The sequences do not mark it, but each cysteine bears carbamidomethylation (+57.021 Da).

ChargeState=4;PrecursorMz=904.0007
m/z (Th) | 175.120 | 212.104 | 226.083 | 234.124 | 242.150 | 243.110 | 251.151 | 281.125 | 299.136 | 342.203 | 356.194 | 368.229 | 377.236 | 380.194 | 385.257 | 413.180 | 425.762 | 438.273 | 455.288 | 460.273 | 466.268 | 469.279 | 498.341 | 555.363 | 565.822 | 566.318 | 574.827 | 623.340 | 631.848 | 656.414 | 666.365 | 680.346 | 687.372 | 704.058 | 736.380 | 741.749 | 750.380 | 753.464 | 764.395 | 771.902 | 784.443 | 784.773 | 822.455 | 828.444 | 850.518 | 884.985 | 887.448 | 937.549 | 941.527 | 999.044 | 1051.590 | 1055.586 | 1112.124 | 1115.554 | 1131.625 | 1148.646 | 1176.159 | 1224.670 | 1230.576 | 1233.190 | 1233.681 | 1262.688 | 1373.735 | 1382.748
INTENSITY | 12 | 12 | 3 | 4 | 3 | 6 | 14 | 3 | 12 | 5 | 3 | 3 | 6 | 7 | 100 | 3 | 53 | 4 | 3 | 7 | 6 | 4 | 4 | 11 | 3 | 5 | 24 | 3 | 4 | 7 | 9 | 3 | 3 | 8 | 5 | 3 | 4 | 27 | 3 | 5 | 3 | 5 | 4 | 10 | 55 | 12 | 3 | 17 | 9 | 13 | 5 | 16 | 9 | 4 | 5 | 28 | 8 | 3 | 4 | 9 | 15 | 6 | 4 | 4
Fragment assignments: y1 (175.120) | y3 (385.257) | y4 (498.341) | y5 (555.363) | y6 (656.414) | y7 (753.464) | y7²⁺ (377.236) | y8 (850.518) | y8²⁺ (425.762) | y9 (937.549) | y9²⁺ (469.279) | y10 (1051.590) | y11 (1148.646) | y11²⁺ (574.827) | y12 (1262.688) | y12²⁺ (631.848) | b2 (251.151) | b3 (380.194) | b6 (750.380) | b7 (887.448) | b9 (1115.554) | b10 (1230.576) | b12²⁺ (736.380) | b13²⁺ (771.902) | b14²⁺ (828.444) | b15²⁺ (884.985) | b16²⁺ (941.527) | b17²⁺ (999.044) | b17³⁺ (666.365) | b18²⁺ (1055.586) | b18³⁺ (704.058) | b19²⁺ (1112.124) | b19³⁺ (741.749) | b20²⁺ (1176.159) | b20³⁺ (784.443) | b21³⁺ (822.455) | y3-NH3 (368.229) | y9-H2O²⁺ (460.273) | y11-NH3 (1131.625) | y11-H2O²⁺ (565.822) | y11-NH3²⁺ (566.318) | y12-NH3²⁺ (623.340) | b21-NH3²⁺ (1224.670) | NP internal (212.104) | LQ internal (242.150) | QN internal (243.110) | PNS-H2O internal (281.125) | PNS internal (299.136) | LLD internal (342.203) | LQN internal (356.194) | NPNS internal (413.180) | LLLD internal (455.288) | PPTGI internal (466.268) | b20³⁺+i (784.773)
Possible peptides:
1. IHELQEHIDDKIALLLDLLQNPNSPPTGIPLR [very high, 99%]
Formula: C162H266N44O49; From protein: ATPase PAAT (PAAT, Q9H8K7); Residues: 401-432; Precursor neutral mass: 3611.974 Da; Stretches of unproven order: I1-H2, L4-E6, I8-D9, K11-I12, P30-L31

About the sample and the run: The sample was sourced from Homo sapiens. The proteins were cleaved with trypsin. The data were collected using HCD fragmentation.